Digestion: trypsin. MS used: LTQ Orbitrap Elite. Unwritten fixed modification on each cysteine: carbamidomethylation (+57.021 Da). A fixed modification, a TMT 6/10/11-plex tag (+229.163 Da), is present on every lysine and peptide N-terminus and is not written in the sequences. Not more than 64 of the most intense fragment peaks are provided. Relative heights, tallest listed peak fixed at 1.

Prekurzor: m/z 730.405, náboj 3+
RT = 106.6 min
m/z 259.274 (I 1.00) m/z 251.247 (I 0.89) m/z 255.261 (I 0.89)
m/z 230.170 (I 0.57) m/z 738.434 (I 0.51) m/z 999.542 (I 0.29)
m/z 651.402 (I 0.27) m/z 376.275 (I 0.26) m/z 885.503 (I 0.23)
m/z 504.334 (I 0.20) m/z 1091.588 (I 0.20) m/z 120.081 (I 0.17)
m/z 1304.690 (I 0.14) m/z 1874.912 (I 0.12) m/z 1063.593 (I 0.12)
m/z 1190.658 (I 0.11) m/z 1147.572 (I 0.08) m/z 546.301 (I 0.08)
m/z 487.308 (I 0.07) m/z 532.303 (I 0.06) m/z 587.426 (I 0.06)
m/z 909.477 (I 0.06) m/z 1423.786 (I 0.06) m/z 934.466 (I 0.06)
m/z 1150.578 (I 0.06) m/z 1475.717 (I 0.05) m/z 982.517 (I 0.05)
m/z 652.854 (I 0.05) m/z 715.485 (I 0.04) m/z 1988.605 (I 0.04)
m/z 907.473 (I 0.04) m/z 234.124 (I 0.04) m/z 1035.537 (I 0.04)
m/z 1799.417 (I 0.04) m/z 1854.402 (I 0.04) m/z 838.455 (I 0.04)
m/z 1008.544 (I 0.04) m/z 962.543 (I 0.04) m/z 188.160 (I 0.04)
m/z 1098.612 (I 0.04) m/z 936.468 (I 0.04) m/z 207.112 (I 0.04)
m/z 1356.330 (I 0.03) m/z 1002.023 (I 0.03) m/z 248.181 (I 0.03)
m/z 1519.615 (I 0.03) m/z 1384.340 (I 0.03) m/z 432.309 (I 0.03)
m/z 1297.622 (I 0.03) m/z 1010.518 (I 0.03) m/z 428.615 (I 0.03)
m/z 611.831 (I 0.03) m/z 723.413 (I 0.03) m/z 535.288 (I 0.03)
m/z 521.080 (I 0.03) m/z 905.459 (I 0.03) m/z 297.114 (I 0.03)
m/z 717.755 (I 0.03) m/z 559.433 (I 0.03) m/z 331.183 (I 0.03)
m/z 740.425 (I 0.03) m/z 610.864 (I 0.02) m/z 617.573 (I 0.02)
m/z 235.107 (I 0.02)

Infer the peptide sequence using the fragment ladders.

The precursor, m/z 730.405 with charge state 3+, has neutral mass 2188.193 Da.

Series: y; read from: C-terminus; start: water plus a proton (19.018):
y1 376.275: +357.257 = K(+229.16)
y2 504.334: +128.059 = Q
y3 651.402: +147.068 = F
y4 738.434: +87.032 = S
y5 885.503: +147.069 = F
y6 999.542: +114.039 = N
y7 1098.612: +99.070 = V
Remaining mass between the last y ion and MH+: 1090.59 = an unread stretch

Reading the b ions from the N-terminus, with a proton (1.007) as the start:
b1 587.426: +586.419 = K(+229.16) with the terminal +229.16
b2 715.485: +128.059 = Q
b4 962.543: +247.058 = maybe C(+57.02) + S; order not shown
b5 1091.588: +129.045 = E
b6 1190.658: +99.070 = V
b7 1304.690: +114.032 = N

What the steps support is KQ(247.058 Da)EVNFSFQK; they leave the rest open.

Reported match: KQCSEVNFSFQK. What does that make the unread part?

C(cam)S accounts for the 247.058 gap (calc. 247.063).
Calculated mass 2188.192 Da; observed 2188.193 Da.

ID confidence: secure, 99%
Identified fragments: 230.170: intact tag | 738.434: y(4) | 999.542: y(6) | 651.402: y(3) | 376.275: y(1) | 885.503: y(5) | 504.334: y(2) | 1091.588: b(5) | 120.081: F immonium | 1304.690: b(7) | 1063.593: a(5) | 1190.658: b(6) | 546.301: b(5)²⁺ | 487.308: y(2)-NH3 | 587.426: b(1) | 982.517: y(6)-NH3 | 652.854: b(7)²⁺ | 715.485: b(2) | 907.473: b(11)²⁺ | 962.543: b(4) | 1098.612: y(7) | 559.433: a(1)